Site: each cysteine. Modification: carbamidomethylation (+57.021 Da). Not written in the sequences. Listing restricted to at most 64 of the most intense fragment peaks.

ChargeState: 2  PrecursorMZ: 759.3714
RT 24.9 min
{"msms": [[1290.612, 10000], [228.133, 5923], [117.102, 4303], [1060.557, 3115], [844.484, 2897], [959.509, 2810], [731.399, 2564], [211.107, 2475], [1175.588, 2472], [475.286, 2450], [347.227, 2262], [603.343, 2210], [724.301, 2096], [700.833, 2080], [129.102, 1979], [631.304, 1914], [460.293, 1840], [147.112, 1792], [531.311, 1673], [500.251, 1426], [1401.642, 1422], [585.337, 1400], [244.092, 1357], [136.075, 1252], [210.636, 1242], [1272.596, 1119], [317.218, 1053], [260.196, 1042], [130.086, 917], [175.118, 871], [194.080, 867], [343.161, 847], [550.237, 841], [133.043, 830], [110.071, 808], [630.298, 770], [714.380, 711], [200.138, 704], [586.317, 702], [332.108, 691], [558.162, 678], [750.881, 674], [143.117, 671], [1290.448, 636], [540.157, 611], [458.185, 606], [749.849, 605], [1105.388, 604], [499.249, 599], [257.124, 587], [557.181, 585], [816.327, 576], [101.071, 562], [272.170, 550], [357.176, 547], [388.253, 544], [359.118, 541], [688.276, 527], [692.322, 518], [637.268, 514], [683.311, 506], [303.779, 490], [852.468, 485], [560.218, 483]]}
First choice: VQDDTDLQQQSLK (0.99)
Modifications: none
Intensity explained: 64%
From protein: Spectrin beta chain (LOC116290061, A0A6P8HCV3)
Fragment annotation: 147.112 [y1 +K], 260.196 [y2 +L], 347.227 [y3 +S], 475.286 [y4 +Q], 603.343 [y5 +Q], 731.399 [y6 +Q], 844.484 [y7 +L], 959.509 [y8 +D], 1060.557 [y9 +T], 1175.588 [y10 +D], 1290.612 [y11 +D], 228.133 [b2 +VQ], 343.161 [b3 +D], 458.185 [b4 +D], 129.102 [y1-H2O], 130.086 [y1-NH3], 585.337 [y5-H2O], 586.317 [y5-NH3], 714.380 [y6-NH3], 1272.596 [y11-H2O], 1401.642 [y12-NH3], 700.833 [y12-H2O^2], 211.107 [b2-NH3], 200.138 [a2], 244.092 [int. QD], 257.124 [int. QQ], 332.108 [int. DDT], 357.176 [int. DLQ], 359.118 [int. QDD], 101.071 [imm Q]

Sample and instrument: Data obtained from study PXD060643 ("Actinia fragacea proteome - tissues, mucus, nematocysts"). The sample derives from Actinia fragacea. Sample conditions: extract: SDT buffer protein extract, trypsin digest. For digestion, trypsin was used. Fragmentation was carried out by HCD, with Q Exactive HF as the instrument.